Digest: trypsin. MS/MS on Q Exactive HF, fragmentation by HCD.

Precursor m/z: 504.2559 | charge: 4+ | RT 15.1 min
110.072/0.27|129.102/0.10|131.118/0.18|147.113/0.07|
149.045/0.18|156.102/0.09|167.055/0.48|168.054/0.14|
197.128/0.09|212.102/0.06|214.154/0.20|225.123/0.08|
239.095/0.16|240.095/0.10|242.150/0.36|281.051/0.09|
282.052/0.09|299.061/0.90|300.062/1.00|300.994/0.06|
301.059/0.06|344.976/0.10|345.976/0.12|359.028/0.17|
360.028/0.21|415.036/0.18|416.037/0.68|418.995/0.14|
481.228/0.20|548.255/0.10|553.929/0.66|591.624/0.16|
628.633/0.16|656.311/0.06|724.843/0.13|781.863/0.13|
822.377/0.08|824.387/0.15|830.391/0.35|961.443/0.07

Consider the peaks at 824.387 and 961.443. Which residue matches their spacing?
The observed gap, 137.056, agrees with the residue mass of histidine (H), 137.059.

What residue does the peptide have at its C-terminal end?
K, lysine.

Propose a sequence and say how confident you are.
LQIPNHNVHHGNYQNTK (99%)

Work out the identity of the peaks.
y1 147.11, y7 824.39, y8 961.44, y8(2+) 481.23, y11(2+) 656.31, y12(2+) 724.84, y13(2+) 781.86, y14(2+) 830.39, y14(3+) 553.93, y15(3+) 591.62, b2 242.15, y1-18 129.10, b2-17 225.12, a2 214.15, Imm-H 110.07

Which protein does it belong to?
Basic juvenile hormone-suppressible protein 2-like (LOC113216224, A0A9C6U9M6, Frankliniella occidentalis), residues 18 to 34.